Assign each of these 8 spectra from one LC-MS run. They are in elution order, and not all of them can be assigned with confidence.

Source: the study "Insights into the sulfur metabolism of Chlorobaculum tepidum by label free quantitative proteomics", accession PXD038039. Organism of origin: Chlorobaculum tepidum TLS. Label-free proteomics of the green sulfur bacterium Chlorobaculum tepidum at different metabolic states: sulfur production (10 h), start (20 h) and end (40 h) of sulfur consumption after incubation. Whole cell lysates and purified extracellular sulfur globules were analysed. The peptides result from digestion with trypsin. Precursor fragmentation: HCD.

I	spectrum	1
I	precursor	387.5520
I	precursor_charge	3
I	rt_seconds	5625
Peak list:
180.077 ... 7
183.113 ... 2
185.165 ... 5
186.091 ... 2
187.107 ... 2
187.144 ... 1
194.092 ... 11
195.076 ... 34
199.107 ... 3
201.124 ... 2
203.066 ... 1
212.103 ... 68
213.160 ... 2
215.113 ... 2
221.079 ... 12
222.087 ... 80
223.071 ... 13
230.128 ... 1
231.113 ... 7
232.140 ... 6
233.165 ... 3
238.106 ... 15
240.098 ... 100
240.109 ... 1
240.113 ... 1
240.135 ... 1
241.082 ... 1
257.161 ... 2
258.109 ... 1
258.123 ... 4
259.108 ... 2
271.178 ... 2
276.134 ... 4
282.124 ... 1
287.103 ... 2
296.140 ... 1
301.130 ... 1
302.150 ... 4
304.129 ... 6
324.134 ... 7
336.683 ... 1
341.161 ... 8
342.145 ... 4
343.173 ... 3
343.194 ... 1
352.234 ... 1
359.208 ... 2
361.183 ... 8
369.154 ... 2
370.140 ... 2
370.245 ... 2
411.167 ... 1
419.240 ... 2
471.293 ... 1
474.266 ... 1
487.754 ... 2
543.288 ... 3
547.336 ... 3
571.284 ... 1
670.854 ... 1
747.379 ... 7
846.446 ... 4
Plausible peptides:
  KSVVGFS[-18.0106]LEGR (confidence 0.40)
  another sequence or form (confidence 0.60)
Peak annotations: y3 361.18, y7 747.38, y2 232.14, y8 846.45, y3-H2O 343.17, b2-NH3 199.11, y5 543.29, y2-NH3 215.11, b5 471.29, y4 474.27

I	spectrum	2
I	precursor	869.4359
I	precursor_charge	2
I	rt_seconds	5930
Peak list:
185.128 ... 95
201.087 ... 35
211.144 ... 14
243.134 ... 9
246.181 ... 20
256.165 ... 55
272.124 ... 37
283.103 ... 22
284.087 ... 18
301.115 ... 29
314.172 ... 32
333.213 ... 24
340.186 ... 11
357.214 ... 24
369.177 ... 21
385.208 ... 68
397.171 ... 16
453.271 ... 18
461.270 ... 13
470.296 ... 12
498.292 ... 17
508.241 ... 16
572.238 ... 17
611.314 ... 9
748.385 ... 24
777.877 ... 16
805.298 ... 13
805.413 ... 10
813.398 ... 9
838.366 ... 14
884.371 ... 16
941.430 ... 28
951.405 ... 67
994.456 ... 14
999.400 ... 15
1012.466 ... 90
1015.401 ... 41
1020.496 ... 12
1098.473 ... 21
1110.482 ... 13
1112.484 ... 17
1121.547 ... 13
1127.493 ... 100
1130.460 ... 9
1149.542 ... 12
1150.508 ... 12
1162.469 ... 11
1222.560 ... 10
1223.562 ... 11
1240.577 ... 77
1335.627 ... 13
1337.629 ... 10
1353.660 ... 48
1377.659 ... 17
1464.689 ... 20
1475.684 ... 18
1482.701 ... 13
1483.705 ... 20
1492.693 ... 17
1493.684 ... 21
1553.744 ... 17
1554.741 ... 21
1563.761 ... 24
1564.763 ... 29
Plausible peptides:
  LAAELLDASNEQGASVK and a sodium ion in place of a proton (+21.982 Da), position not fixed by the fragments (confidence 0.90)
Peak annotations: y11 1127.49, b2 185.13, y10 1012.47, y12 1240.58, b4 385.21, b3 256.17, y13 1353.66, internal AAE 272.12, internal AE 201.09, internal AEL 314.17, y9 941.43, a4 357.21, y3 333.21, y15 isotope 1554.74, b15 isotope 1493.68, y14-H2O 1464.69, y2 246.18, y14 isotope 1483.71, b15 1492.69, b5 498.29, y15 1553.74, y10-H2O 994.46, a11 1121.55, y14 1482.70, y5 461.27, a5 470.30, b11 1149.54, y12-NH3 1223.56, y12-H2O 1222.56, internal EL 243.13

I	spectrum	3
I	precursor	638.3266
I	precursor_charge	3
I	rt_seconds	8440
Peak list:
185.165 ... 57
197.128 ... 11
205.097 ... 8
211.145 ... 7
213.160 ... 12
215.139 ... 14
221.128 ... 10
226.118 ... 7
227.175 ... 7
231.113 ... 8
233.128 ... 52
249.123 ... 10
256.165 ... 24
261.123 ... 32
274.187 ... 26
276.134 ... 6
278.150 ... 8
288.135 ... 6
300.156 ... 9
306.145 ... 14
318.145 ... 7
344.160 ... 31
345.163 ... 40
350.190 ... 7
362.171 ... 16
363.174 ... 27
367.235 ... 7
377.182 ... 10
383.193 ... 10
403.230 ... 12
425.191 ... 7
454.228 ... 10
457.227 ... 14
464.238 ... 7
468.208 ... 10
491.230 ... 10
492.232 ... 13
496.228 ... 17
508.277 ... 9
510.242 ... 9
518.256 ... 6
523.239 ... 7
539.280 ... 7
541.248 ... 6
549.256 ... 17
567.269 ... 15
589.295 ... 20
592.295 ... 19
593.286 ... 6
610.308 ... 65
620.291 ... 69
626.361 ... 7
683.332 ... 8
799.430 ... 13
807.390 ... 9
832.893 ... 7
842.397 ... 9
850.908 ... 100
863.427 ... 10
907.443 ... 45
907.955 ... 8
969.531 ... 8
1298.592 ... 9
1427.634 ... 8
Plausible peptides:
  VISTFSLEPNTLADEVR and a sodium ion in place of a proton (+21.982 Da), position not fixed by the fragments (confidence 0.90)
Peak annotations: y15 2+ 850.91, a2 185.17, y16 2+ 907.44, y2 274.19, y5 589.30, y3 403.23, b2 213.16, y14 2+ 807.39, internal LAD 300.16, y15-NH3 2+ 842.40, y12 2+ 683.33, y4 518.26

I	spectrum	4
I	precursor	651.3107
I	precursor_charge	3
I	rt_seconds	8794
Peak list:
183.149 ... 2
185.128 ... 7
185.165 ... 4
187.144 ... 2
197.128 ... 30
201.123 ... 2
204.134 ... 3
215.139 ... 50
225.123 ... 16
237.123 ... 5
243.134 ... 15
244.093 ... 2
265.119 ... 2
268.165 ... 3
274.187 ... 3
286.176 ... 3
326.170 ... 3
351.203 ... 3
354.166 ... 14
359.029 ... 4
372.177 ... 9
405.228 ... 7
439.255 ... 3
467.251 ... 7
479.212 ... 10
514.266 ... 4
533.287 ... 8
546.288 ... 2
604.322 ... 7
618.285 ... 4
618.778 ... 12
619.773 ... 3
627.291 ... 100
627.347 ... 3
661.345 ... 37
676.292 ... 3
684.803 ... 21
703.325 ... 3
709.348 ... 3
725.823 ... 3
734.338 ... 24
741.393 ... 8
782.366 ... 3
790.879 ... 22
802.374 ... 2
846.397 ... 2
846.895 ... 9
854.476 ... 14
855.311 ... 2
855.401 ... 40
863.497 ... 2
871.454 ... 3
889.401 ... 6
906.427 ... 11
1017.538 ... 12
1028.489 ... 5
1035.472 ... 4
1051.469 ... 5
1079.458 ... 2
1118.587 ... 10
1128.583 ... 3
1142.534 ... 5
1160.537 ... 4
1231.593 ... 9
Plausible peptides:
  EIELVDPVENMGAQMVR and a sodium ion in place of a proton (+21.982 Da), position not fixed by the fragments (confidence 0.90)
Peak annotations: a2 215.14, y15 2+ 855.40, y6 661.35, internal PV 197.13, y13 2+ 734.34, y14 2+ 790.88, y12 2+ 684.80, b2-H2O 225.12, b2 243.13, b3-H2O 354.17, y8 906.43, internal ELVD[+21.9819] 479.21, y11 1231.59, b3 372.18, y15-NH3 2+ 846.90, y4 533.29, y3 405.23, y5 604.32, b4-H2O 467.25, y8-NH3 889.40, b10-H2O 1142.53, b9-H2O 1028.49, b10 1160.54, y9 1035.47, b6-H2O 703.33, internal PVE 326.17, y14-NH3 2+ 782.37, y12-NH3 2+ 676.29, y13-NH3 2+ 725.82, y2 274.19, internal EN 244.09, y15-H2O 2+ 846.40

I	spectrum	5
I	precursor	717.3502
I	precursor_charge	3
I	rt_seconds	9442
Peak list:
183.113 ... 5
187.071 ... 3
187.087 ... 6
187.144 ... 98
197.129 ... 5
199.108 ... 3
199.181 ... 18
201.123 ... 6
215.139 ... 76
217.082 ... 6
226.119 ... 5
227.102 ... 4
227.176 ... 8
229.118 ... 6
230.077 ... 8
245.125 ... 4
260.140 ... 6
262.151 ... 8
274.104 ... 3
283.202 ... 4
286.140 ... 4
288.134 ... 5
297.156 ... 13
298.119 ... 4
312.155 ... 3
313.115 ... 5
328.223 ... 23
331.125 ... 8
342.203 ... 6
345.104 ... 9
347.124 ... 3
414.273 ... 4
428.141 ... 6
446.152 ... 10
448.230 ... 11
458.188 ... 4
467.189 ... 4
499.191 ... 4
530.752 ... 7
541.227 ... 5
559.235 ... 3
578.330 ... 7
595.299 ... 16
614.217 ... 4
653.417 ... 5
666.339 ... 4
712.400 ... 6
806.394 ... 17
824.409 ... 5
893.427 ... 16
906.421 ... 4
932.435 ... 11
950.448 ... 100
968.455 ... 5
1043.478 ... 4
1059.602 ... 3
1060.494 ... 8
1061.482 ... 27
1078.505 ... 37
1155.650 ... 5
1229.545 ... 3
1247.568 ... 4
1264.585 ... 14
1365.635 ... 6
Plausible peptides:
  TLLLDGGDTWQGSGT[-18.0106]AFWSR (confidence 0.60)
  TLLLDGGDTWQGS[-18.0106]GTAFWSR (confidence 0.25)
These differ only in where the modification sits.
Peak annotations under the best match: y9 950.45, a2 187.14, b2 215.14, y10 1078.51, y10-NH3 1061.48, b3 328.22, internal LL-CO 199.18, y7 806.39, y8 893.43, y4 595.30, y11 1264.59, y9-H2O 932.44, y3 448.23, internal DGGD 345.10, internal LL 227.18, y2 262.15, internal DGG 230.08, y10-H2O 1060.49, internal GGDT 331.13, y10-H2O 2+ 530.75, internal DT 217.08, internal LD 229.12, y12 1365.64, internal LD-CO 201.12, internal TW-CO 260.14, internal LLD 342.20, internal TW 288.13, b2-H2O 197.13, y18 2+ 968.46, y5 666.34, y2-NH3 245.13, y11-NH3 1247.57, internal LDG 286.14, internal GDT 274.10

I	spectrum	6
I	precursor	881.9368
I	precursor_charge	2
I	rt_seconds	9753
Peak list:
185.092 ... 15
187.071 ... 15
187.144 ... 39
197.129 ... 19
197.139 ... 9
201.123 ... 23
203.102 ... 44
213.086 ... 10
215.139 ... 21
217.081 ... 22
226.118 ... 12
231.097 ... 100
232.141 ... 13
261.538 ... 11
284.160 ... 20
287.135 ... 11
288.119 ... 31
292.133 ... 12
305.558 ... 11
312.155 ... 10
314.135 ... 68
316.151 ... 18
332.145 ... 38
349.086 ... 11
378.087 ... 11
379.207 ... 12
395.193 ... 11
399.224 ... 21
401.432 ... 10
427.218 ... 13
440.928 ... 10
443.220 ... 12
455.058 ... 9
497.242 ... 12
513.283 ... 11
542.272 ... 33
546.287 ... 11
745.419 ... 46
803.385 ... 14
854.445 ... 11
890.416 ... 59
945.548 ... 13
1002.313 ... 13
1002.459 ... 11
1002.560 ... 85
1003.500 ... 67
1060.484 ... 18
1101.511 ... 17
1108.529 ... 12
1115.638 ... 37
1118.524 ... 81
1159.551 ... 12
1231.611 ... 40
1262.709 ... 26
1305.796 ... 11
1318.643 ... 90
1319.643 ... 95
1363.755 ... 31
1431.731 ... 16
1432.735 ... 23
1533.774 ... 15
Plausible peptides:
  TETISLDISNFYFGR (confidence 0.99)
Molecular formula: C80H119N19O26
Bond coverage: 11 of 14
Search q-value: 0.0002
Peptide ends: one end was not made by the enzyme
Peak annotations: b2 231.10, y11 isotope 1319.64, y11 1318.64, y9 1118.52, b3-H2O 314.14, y8 1003.50, y7 890.42, a2 203.10, y10 1231.61, internal TI-CO 187.14, b3 332.15, y4 542.27, y12 isotope 1432.74, internal IS 201.12, internal TI 215.14, internal TI-H2O 197.13, internal SLD 316.15, y9-NH3 1101.51, y12 1431.73, y6 803.39, y2 232.14, b4-H2O 427.22, y3 379.21, b2-H2O 213.09

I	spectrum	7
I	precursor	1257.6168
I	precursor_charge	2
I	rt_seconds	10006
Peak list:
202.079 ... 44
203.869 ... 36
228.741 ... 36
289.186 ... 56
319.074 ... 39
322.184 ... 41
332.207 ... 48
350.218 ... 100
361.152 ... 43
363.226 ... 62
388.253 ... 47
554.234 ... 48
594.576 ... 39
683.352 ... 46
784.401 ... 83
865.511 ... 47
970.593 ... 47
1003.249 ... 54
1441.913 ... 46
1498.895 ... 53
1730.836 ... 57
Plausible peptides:
  IVHEGFTPN[+0.9840]EAYEYFNTLVAAK (confidence 0.40)
  IVHEGFTPNEAYEYFN[+0.9840]TLVAAK (confidence 0.20)
  another sequence or form (confidence 0.40)
Peak annotations under the best match: b3 350.22, b7 784.40, y15 1730.84, y3 289.19, b3-H2O 332.21, y4 388.25, b6 683.35

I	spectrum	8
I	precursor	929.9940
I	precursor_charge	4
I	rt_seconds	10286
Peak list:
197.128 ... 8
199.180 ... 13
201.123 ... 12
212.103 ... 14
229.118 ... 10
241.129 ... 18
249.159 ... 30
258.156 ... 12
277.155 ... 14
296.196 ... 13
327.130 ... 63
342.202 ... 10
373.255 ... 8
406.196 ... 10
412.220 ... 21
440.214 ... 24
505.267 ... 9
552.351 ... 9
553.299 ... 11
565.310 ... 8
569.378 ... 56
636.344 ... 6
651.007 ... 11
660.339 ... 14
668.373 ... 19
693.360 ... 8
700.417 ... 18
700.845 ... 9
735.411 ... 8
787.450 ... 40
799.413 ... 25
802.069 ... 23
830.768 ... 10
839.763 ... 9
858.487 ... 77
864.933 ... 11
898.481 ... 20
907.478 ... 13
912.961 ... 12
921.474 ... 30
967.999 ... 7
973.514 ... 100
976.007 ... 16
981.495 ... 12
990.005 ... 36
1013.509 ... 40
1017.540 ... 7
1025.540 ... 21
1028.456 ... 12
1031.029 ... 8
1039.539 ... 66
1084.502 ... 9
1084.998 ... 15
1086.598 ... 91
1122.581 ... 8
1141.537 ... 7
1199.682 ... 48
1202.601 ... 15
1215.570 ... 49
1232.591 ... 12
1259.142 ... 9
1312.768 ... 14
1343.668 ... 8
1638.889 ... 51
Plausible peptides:
  TRPELAMVDSDKGITNLHVPNDIIIDASMPVVVR as its M+1 isotope (confidence 0.99)
Molecular formula: C161H271N45O51S2
Bond coverage: 22 of 33
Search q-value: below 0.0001
Peak annotations: y9 973.51, y10 1086.60, y8 858.49, b19 2+ 1039.54, internal PND 327.13, y5 569.38, y15 1638.89, b11 1215.57, y11 1199.68, b9 1013.51, y7 787.45, b18 2+ 990.01, b17 2+ 921.47, b7 799.41, internal PNDI 440.21, b22 3+ 802.07, b8 898.48, b6 668.37, y6 700.42, b2-NH3 241.13, b22 2+ 1202.60, internal PN 212.10, b18 3+ 660.34, y12 1312.77, internal PVV 296.20, b2 258.16, b18-NH3 2+ 981.50, b17-NH3 2+ 912.96, internal DI-CO 201.12, internal PNDII 553.30, b16 2+ 864.93, internal DI 229.12, y6-NH3 2+ 342.20, b14 3+ 505.27, b23 2+ 1259.14, b23 3+ 839.76, y5-NH3 552.35, b13 2+ 700.85, y3 373.26, b19 3+ 693.36, b19-NH3 2+ 1031.03, b12 1343.67, internal VP 197.13